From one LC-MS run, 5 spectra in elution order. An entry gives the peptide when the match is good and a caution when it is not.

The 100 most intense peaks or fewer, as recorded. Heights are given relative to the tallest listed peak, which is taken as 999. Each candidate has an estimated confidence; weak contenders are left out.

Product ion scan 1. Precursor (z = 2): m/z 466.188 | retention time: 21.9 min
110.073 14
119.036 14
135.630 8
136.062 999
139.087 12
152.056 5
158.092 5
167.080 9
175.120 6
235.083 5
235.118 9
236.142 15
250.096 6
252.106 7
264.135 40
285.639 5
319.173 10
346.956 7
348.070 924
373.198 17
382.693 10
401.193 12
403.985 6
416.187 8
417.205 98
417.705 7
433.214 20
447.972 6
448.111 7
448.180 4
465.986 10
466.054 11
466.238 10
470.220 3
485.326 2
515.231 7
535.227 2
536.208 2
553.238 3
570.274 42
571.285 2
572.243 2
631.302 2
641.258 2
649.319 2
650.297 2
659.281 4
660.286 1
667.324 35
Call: S[Phospho]PPHNGSR
Confidence: 90%
Modified residues: phosphorylation on S1
Calculated mass: 930.3709 Da
Matched intensity: 14%
Neutral mass: 930.361 Da
Fragment assignments: 110.073 = imm(H); 158.092 = y1-NH3; 167.080 = b2-H3PO4; 175.120 = y1; 264.135 = b3-H3PO4; 285.639 = y5++; 319.173 = y3; 382.693 = y7++; 401.193 = b4-H3PO4; 416.187 = y4-NH3; 417.205 = prec-H3PO4++; 417.705 = prec-H3PO4++ isotope; 433.214 = y4; 515.231 = b5-H3PO4; 553.238 = y5-NH3; 570.274 = y5; 649.319 = y6-H2O; 650.297 = y6-NH3; 659.281 = b7-H3PO4; 660.286 = b7-H3PO4 isotope; 667.324 = y6

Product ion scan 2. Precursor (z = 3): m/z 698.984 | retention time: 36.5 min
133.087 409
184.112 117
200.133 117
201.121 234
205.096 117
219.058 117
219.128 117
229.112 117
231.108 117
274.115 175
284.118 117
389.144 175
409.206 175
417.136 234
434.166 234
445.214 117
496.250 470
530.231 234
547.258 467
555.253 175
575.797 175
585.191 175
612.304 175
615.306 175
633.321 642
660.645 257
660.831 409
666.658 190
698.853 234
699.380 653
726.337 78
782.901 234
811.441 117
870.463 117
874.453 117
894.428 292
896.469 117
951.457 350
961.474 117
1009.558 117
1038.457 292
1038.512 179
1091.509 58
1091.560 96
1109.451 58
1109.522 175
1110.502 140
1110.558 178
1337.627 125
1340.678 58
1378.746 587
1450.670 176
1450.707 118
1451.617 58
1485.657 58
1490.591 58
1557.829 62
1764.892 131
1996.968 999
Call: S[Phospho]YSNLLDLASGNFHSFSR
Confidence: 65%
Other possibilities: SYS[Phospho]NLLDLASGNFHSFSR, 30%
Protein match: Alpha,alpha-trehalose-phosphate synthase [UDP-forming] 5 (TPS5, O23617)
Species: Arabidopsis thaliana
Neutral mass: 2093.930 Da
Fragment assignments, taking the likeliest candidate: 434.166 = b4-H3PO4; 496.250 = y4; 547.258 = b5-H3PO4; 555.253 = y10++; 615.306 = y5-H2O; 633.321 = y5; 894.428 = y7; 951.457 = y8; 1038.457 = y9; 1091.509 = y10-H2O; 1109.522 = y10; 1337.627 = y12; 1450.707 = y13; 1764.892 = y16

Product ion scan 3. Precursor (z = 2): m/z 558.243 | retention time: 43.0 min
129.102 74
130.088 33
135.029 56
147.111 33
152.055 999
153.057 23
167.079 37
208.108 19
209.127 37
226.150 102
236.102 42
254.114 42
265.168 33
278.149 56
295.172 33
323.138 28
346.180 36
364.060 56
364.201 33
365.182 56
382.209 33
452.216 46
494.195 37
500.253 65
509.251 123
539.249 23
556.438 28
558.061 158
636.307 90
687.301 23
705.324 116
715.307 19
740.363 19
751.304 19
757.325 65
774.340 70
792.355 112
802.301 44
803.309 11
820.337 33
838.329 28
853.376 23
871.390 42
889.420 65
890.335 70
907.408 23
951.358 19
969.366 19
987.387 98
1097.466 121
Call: KPSS[Phospho]PSSSMK
Confidence: 90%
Other possibilities: KPS[Phospho]SPSSSMK, 5%
Modified residues: phosphorylation on S4
Calculated mass: 1114.4730 Da
Matched intensity: 38%
Protein match: Reticulon-like protein B1 (RTNLB1, Q9SUR3)
Species: Arabidopsis thaliana
Neutral mass: 1114.471 Da
Fragment assignments, taking the likeliest candidate: 129.102 = y1-H2O; 130.088 = y1-NH3; 147.111 = y1; 209.127 = b2-NH3; 278.149 = y2; 295.172 = b3-H2O; 365.182 = y3; 382.209 = b4-H3PO4; 452.216 = y4; 494.195 = y9++; 509.251 = prec-H3PO4++; 539.249 = y5; 636.307 = y6; 705.324 = y7-H3PO4; 740.363 = b8-H3PO4; 751.304 = b7; 792.355 = y8-H3PO4; 820.337 = b8-H2O; 838.329 = b8; 871.390 = b9-H3PO4; 889.420 = y9-H3PO4; 890.335 = y8; 951.358 = b9-H2O; 969.366 = b9; 987.387 = y9

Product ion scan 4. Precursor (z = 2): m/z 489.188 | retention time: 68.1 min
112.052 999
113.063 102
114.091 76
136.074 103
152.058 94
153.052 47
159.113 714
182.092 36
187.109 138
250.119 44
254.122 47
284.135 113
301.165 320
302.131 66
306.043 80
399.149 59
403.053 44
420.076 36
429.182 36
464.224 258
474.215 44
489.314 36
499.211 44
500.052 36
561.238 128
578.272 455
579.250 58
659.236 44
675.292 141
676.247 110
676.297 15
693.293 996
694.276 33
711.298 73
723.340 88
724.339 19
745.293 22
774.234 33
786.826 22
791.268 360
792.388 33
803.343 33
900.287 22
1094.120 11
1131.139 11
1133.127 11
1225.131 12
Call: SVDNYGS[Phospho]R
Confidence: 98%
Modified residues: phosphorylation on S7
Calculated mass: 976.3651 Da
Matched intensity: 60%
Neutral mass: 976.361 Da
Fragment assignments: 136.074 = imm(Y); 159.113 = a2; 187.109 = b2; 301.165 = y3-H3PO4; 302.131 = b3; 399.149 = b4-NH3; 464.224 = y4-H3PO4; 561.238 = b5-H2O; 578.272 = y5-H3PO4; 579.250 = b5; 676.247 = y5; 693.293 = y6-H3PO4; 774.234 = y6-NH3; 791.268 = y6

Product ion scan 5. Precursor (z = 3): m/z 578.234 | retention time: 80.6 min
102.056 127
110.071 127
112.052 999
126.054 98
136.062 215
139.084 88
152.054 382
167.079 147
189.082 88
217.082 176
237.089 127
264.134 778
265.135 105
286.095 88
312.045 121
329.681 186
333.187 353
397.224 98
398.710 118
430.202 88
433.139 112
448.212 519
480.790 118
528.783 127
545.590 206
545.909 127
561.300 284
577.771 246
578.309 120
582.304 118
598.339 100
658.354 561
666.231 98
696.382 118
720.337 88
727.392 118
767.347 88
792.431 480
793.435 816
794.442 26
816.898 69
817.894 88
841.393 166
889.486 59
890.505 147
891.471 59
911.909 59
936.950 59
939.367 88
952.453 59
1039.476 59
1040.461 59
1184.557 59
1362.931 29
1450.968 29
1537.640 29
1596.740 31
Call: SEM[Oxidation]SQSQNS[Phospho]PIDTGR
Confidence: 80%
Other possibilities: SEM[Oxidation]SQS[Phospho]QNSPIDTGR, 10%; SEM[Oxidation]S[Phospho]QSQNSPIDTGR, 5%
Neutral mass: 1731.680 Da
Fragment assignments, taking the likeliest candidate: 102.056 = imm(E); 217.082 = b2; 329.681 = y6++; 333.187 = y3; 430.202 = y4-H2O; 433.139 = b4-H2O; 448.212 = y4; 561.300 = y5; 658.354 = y6; 666.231 = b6; 1184.557 = y11-H3PO4

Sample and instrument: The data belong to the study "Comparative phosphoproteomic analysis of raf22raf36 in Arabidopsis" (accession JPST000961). Species of origin: Arabidopsis thaliana. Digestion was done with trypsin. Tandem mass spectra were obtained on TripleTOF 5600.